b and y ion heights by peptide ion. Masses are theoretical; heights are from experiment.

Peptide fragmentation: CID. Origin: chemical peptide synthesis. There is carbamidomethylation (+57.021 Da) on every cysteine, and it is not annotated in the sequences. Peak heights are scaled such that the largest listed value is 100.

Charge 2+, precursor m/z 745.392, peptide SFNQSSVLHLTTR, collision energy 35
(235.108 2.1) (b2)
(276.167 5.3) (y2)
(349.151 4.0) (b3)
(370.724 0.3) (y6++)
(377.214 29.5) (y3)
(420.259 1.3) (y7++)
(477.209 5.4) (b4)
(490.298 46.5) (y4)
(507.291 2.5) (y9++)
(557.288 0.8) (b10++)
(564.241 8.5) (b5)
(571.320 7.2) (y10++)
(627.357 100.0) (y5)
(628.341 83.6) (y11++)
(651.273 3.1) (b6)
(658.336 2.7) (b12++)
(701.875 9.6) (y12++)
(740.441 47.9) (y6)
(750.342 2.3) (b7)
(839.510 28.6) (y7)
(863.426 6.9) (b8)
(926.542 53.9) (y8)
(1000.485 34.1) (b9)
(1013.574 69.8) (y9)
(1113.569 33.4) (b10)
(1141.632 15.0) (y10)
(1214.616 6.9) (b11)
(1255.675 8.4) (y11)
(1315.664 3.9) (b12)

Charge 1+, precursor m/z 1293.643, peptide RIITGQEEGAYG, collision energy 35
(367.161 0.5) (y4)
(383.277 1.7) (b3)
(484.324 3.0) (b4)
(496.204 2.2) (y5)
(541.346 10.3) (b5)
(625.246 1.9) (y6)
(669.404 10.9) (b6)
(753.305 20.8) (y7)
(798.447 61.8) (b7)
(810.326 0.4) (y8)
(911.374 3.0) (y9)
(927.489 100.0) (b8)
(984.511 9.6) (b9)
(1055.548 13.4) (b10)
(1218.611 27.9) (b11)

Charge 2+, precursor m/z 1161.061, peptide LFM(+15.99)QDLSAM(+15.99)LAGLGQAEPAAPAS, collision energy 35
(345.177 1.0) (y4)
(408.195 3.5) (b3)
(416.214 0.3) (y5)
(513.267 45.5) (y6)
(536.254 0.5) (b4)
(642.309 9.6) (y7)
(651.281 2.8) (b5)
(713.346 3.4) (y8)
(764.365 10.0) (b6)
(841.405 3.4) (y9)
(851.397 5.3) (b7)
(898.427 59.8) (y10)
(922.434 8.1) (b8)
(1011.511 7.1) (y11)
(1068.532 58.0) (y12)
(1069.469 20.8) (b9)
(1139.569 17.1) (y13)
(1182.553 9.9) (b10)
(1252.653 15.9) (y14)
(1253.590 60.2) (b11)
(1310.612 8.1) (b12)
(1399.689 15.9) (y15)
(1423.696 73.7) (b13)
(1470.726 6.5) (y16)
(1480.717 8.0) (b14)
(1557.758 14.8) (y17)
(1608.776 8.7) (b15)
(1670.842 2.0) (y18)
(1679.813 16.0) (b16)
(1785.869 0.4) (y19)
(1808.856 100.0) (b17)
(1913.927 1.1) (y20)
(1976.946 18.1) (b19)

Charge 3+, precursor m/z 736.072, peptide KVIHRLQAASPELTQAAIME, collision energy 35
(228.171 0.1) (b2)
(279.101 8.4) (y2)
(341.255 0.3) (b3)
(374.253 0.4) (b6++)
(392.185 2.0) (y3)
(438.282 0.2) (b7++)
(463.222 1.0) (y4)
(473.801 1.1) (b8++)
(478.314 0.2) (b4)
(509.319 3.3) (b9++)
(534.259 1.4) (y5)
(552.835 4.3) (b10++)
(601.362 0.4) (b11++)
(634.415 1.1) (b5)
(662.318 8.0) (y6)
(665.883 1.5) (b12++)
(722.425 6.4) (b13++)
(747.499 0.2) (b6)
(763.365 1.5) (y7)
(772.949 3.5) (b14++)
(836.978 6.2) (b15++)
(864.951 0.6) (y16++)
(872.497 8.2) (b16++)
(875.557 0.5) (b7)
(876.450 0.8) (y8)
(908.015 49.4) (b17++)
(933.481 0.9) (y17++)
(946.594 0.8) (b8)
(964.557 100.0) (b18++)
(990.023 3.5) (y18++)
(1005.492 0.4) (y9)
(1017.632 0.8) (b9)
(1030.078 17.3) (b19++)
(1039.557 23.6) (y19++)
(1102.545 0.8) (y10)
(1104.664 0.3) (b10)
(1189.577 0.3) (y11)
(1201.716 0.1) (b11)
(1260.614 0.2) (y12)
(1331.651 0.1) (y13)

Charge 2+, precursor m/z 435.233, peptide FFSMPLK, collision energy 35
(147.113 1.3) (y1)
(260.197 0.5) (y2)
(288.165 0.2) (y5++)
(295.144 30.4) (b2)
(357.250 12.1) (y3)
(361.699 0.4) (y6++)
(382.176 3.8) (b3)
(488.290 4.0) (y4)
(513.217 1.9) (b4)
(575.322 100.0) (y5)
(610.269 4.8) (b5)
(722.391 9.1) (y6)
(723.353 5.2) (b6)

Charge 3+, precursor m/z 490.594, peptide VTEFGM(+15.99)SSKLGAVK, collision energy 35
(147.113 0.3) (y1)
(159.113 0.1) (y3++)
(187.624 0.1) (y4++)
(201.123 13.0) (b2)
(244.166 0.2) (y5++)
(246.181 0.2) (y2)
(308.213 0.2) (y6++)
(317.218 0.1) (y3)
(330.166 1.3) (b3)
(351.729 0.3) (y7++)
(374.240 1.0) (y4)
(395.245 0.9) (y8++)
(477.234 1.5) (b4)
(487.324 0.1) (y5)
(497.273 13.2) (y10++)
(534.256 0.5) (b5)
(548.771 0.3) (b10++)
(570.808 29.5) (y11++)
(577.282 0.2) (b11++)
(612.800 0.3) (b12++)
(615.419 0.4) (y6)
(635.329 100.0) (y12++)
(662.334 1.1) (b13++)
(681.291 6.0) (b6)
(685.853 31.7) (y13++)
(702.451 0.2) (y7)
(768.323 0.1) (b7)
(789.483 0.4) (y8)
(855.355 0.1) (b8)
(936.518 0.1) (y9)
(983.450 0.1) (b9)
(993.540 0.1) (y10)
(1096.534 0.1) (b10)
(1140.608 0.1) (y11)
(1153.556 0.1) (b11)
(1224.593 0.1) (b12)

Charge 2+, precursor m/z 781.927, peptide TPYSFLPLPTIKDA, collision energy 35
(333.177 14.0) (y3)
(362.171 5.0) (b3)
(427.753 0.8) (y8++)
(446.261 3.6) (y4)
(449.203 5.3) (b4)
(484.295 1.5) (y9++)
(547.309 2.4) (y5)
(596.271 10.0) (b5)
(601.345 0.9) (y11++)
(644.361 70.2) (y6)
(679.890 1.8) (b12++)
(682.877 8.6) (y12++)
(709.356 43.7) (b6)
(731.403 16.2) (y13++)
(737.403 61.3) (b13++)
(757.445 5.8) (y7)
(806.408 2.9) (b7)
(854.498 100.0) (y8)
(919.492 44.9) (b8)
(967.582 29.7) (y9)
(1016.545 1.7) (b9)
(1114.651 11.9) (y10)
(1117.593 8.1) (b10)
(1201.683 18.2) (y11)
(1230.677 31.1) (b11)
(1358.772 1.9) (b12)
(1364.746 6.9) (y12)

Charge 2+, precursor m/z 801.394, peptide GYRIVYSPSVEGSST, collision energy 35
(294.130 0.6) (y3)
(351.151 1.9) (y4)
(377.193 8.2) (b3)
(420.224 0.1) (b7++)
(468.751 0.5) (b8++)
(480.194 13.8) (y5)
(490.277 8.4) (b4)
(512.267 0.7) (b9++)
(579.262 4.1) (y6)
(589.346 50.5) (b5)
(626.322 9.8) (b11++)
(654.833 8.3) (b12++)
(666.294 3.4) (y7)
(691.352 2.7) (y13++)
(698.349 42.6) (b13++)
(741.865 18.7) (b14++)
(752.409 100.0) (b6)
(763.347 65.7) (y8)
(772.883 0.4) (y14++)
(839.441 83.9) (b7)
(850.379 79.5) (y9)
(936.494 1.9) (b8)
(1013.442 33.9) (y10)
(1023.526 9.7) (b9)
(1112.511 8.7) (y11)
(1122.594 56.2) (b10)
(1225.595 6.5) (y12)
(1251.637 30.4) (b11)
(1308.658 8.3) (b12)
(1381.696 0.7) (y13)
(1395.690 12.3) (b13)
(1482.722 0.2) (b14)

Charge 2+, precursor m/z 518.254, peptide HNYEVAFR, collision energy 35
(175.119 10.6) (y1)
(252.109 35.6) (b2)
(311.171 0.1) (y5++)
(322.145 2.8) (b5++)
(322.187 2.8) (y2)
(357.664 0.1) (b6++)
(393.224 10.6) (y3)
(415.172 6.1) (b3)
(449.725 1.0) (y7++)
(492.293 19.3) (y4)
(544.215 7.5) (b4)
(621.336 26.5) (y5)
(643.283 5.0) (b5)
(714.321 5.1) (b6)
(784.399 100.0) (y6)
(861.389 4.6) (b7)
(898.442 86.1) (y7)

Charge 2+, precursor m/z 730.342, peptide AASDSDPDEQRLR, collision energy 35
(230.114 0.3) (b3)
(288.203 1.2) (y2)
(345.140 1.7) (b4)
(408.720 0.6) (y6++)
(432.173 0.4) (b5)
(444.304 0.2) (y3)
(457.246 100.0) (y7++)
(514.760 0.6) (y8++)
(547.199 6.8) (b6)
(558.276 18.2) (y9++)
(572.363 5.2) (y4)
(586.744 0.1) (b11++)
(615.789 0.9) (y10++)
(643.286 0.5) (b12++)
(644.252 2.1) (b7)
(659.305 2.8) (y11++)
(694.824 1.1) (y12++)
(701.405 9.7) (y5)
(759.279 3.3) (b8)
(816.432 0.8) (y6)
(888.322 2.0) (b9)
(913.485 15.5) (y7)
(1016.380 0.3) (b10)
(1028.512 0.2) (y8)
(1115.544 0.5) (y9)
(1172.481 0.7) (b11)
(1285.566 1.6) (b12)

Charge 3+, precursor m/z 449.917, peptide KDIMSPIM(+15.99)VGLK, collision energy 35
(147.113 2.8) (y1)
(159.113 0.3) (y3++)
(179.110 0.1) (b3++)
(244.129 1.3) (b2)
(244.631 0.4) (b4++)
(260.197 3.6) (y2)
(282.165 5.9) (y5++)
(288.147 9.8) (b5++)
(317.218 8.4) (y3)
(336.673 20.9) (b6++)
(357.213 3.7) (b3)
(387.233 100.0) (y7++)
(393.215 15.6) (b7++)
(416.287 16.4) (y4)
(430.749 30.3) (y8++)
(466.733 15.1) (b8++)
(488.254 16.8) (b4)
(496.269 4.4) (y9++)
(516.267 7.8) (b9++)
(544.778 5.2) (b10++)
(552.811 2.4) (y10++)
(563.322 44.9) (y5)
(575.286 44.8) (b5)
(601.320 13.1) (b11++)
(610.325 2.8) (y11++)
(672.339 9.8) (b6)
(676.406 7.3) (y6)
(773.459 14.7) (y7)
(785.423 3.2) (b7)
(860.491 1.2) (y8)
(932.458 0.8) (b8)
(1088.548 0.5) (b10)

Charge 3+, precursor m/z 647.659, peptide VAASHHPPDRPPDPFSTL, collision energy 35
(233.150 7.0) (y2)
(242.150 1.8) (b3)
(302.154 3.3) (b6++)
(320.182 3.9) (y3)
(329.182 0.9) (b4)
(350.680 0.7) (b7++)
(399.206 0.9) (b8++)
(456.720 5.7) (b9++)
(466.241 3.9) (b5)
(467.250 2.7) (y4)
(515.272 2.8) (y9++)
(534.770 6.8) (b10++)
(564.303 49.9) (y5)
(583.297 16.1) (b11++)
(603.300 27.9) (b6)
(669.838 22.9) (y12++)
(679.330 1.2) (y6)
(689.337 100.0) (b13++)
(700.353 1.4) (b7)
(737.863 2.3) (b14++)
(738.367 9.0) (y13++)
(776.383 4.2) (y7)
(806.897 10.8) (y14++)
(811.397 65.5) (b15++)
(850.413 14.6) (y15++)
(854.913 47.4) (b16++)
(873.435 2.2) (y8)
(885.932 62.3) (y16++)
(905.437 42.0) (b17++)
(912.432 5.5) (b9)
(921.450 14.4) (y17++)
(1029.536 3.7) (y9)
(1068.533 2.0) (b10)
(1144.563 0.4) (y10)
(1165.586 0.5) (b11)
(1241.616 0.5) (y11)
(1338.669 2.4) (y12)
(1377.666 0.9) (b13)
(1475.728 0.1) (y13)